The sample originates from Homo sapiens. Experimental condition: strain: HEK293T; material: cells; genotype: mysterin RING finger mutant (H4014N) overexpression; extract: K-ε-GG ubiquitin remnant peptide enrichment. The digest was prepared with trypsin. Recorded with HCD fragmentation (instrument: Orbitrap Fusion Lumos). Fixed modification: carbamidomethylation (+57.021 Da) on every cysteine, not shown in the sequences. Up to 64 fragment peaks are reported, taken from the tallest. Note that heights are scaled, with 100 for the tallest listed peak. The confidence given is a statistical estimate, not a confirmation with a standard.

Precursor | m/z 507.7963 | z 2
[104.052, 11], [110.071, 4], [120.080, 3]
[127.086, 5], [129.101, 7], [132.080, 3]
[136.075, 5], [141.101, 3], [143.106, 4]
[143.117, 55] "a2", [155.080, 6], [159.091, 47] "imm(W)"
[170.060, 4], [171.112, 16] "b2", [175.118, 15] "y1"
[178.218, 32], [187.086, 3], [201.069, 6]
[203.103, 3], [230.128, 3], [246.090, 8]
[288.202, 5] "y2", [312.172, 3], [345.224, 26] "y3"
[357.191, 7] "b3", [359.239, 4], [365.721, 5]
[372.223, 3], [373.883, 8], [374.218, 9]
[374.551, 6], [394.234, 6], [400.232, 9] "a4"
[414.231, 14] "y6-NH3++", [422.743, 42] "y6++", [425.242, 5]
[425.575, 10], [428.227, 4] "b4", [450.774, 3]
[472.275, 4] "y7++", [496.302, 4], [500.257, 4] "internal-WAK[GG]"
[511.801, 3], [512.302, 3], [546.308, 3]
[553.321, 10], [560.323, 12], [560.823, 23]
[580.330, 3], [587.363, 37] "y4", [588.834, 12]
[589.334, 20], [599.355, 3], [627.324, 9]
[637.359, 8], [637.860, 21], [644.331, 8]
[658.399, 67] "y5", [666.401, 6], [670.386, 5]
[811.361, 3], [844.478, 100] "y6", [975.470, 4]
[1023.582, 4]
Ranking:
- AVWAK[GG]GIR: 99%
Elemental formula: C46H75N15O11 | Theoretical neutral mass: 1013.5770 Da | Precursor mass error: +1.0 ppm | Bond coverage: 7 of 7 | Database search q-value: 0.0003 | Source protein: Large ribosomal subunit protein eL31 (RPL31, P62899) | Position in protein: 71-78 | Protein's organism: Homo sapiens